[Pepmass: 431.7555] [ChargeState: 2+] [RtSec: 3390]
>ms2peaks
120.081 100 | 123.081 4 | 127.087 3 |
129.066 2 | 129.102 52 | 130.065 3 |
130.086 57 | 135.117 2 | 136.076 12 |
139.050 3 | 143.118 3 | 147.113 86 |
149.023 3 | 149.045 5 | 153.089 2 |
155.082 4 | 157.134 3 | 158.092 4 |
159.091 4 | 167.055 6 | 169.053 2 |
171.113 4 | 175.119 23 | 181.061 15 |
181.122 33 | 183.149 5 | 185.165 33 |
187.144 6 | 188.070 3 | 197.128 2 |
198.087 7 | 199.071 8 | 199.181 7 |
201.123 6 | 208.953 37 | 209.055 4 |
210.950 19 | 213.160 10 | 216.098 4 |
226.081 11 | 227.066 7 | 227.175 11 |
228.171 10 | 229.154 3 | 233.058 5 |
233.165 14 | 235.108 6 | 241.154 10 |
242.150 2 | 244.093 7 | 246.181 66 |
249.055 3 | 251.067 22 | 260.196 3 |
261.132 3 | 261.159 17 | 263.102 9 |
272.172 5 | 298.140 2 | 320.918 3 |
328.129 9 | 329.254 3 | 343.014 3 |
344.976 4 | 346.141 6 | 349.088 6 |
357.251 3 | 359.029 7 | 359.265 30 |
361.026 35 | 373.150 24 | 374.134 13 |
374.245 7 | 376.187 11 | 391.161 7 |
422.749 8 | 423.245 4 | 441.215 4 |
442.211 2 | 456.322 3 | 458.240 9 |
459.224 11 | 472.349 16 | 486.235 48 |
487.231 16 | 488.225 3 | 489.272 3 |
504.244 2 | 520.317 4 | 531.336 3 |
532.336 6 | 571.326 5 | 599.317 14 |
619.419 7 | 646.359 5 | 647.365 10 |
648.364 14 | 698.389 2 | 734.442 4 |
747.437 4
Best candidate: QDFLIVK 0.98
Modifications: none | Chemical formula: C41H67N9O11 | Explained intensity: 60% | Bond coverage: 6 of 6 | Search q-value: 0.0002 | Order taken from the database: none
Annotated peaks: 120.08 [imm(F)] | 147.11 [y(1)+] | 246.18 [y(2)+] | 130.09 [y(1)-NH3+] | 129.10 [y(1)-H2O+] | 486.24 [b(4)-H2O+] | 185.17 [int IV-CO] | 359.27 [y(3)+] | 373.15 [b(3)-H2O+] | 261.16 [int FL] | 472.35 [y(4)+] | 599.32 [b(5)-H2O+] | 233.17 [int FL-CO] | 374.13 [b(3)-NH3+] | 226.08 [b(2)-H2O+] | 376.19 [int DFL] | 227.18 [int LI] | 213.16 [int IV] | 228.17 [y(2)-H2O+] | 263.10 [int DF] | 422.75 [precursor-H2O++] | 227.07 [b(2)-NH3+] | 374.25 [int FLI] | 199.18 [int LI-CO] | 391.16 [b(3)+] | 619.42 [y(5)+] | 244.09 [b(2)+] | 235.11 [int DF-CO] | 423.25 [precursor-NH3++] | 216.10 [a(2)+] | 734.44 [y(6)+] | 229.15 [y(2)-NH3+] | 489.27 [int DFLI] | 698.39 [b(6)-H2O+] | 504.24 [b(4)+]

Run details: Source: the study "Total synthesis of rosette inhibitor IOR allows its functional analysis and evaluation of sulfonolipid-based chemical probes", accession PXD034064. The sample was digested using trypsin.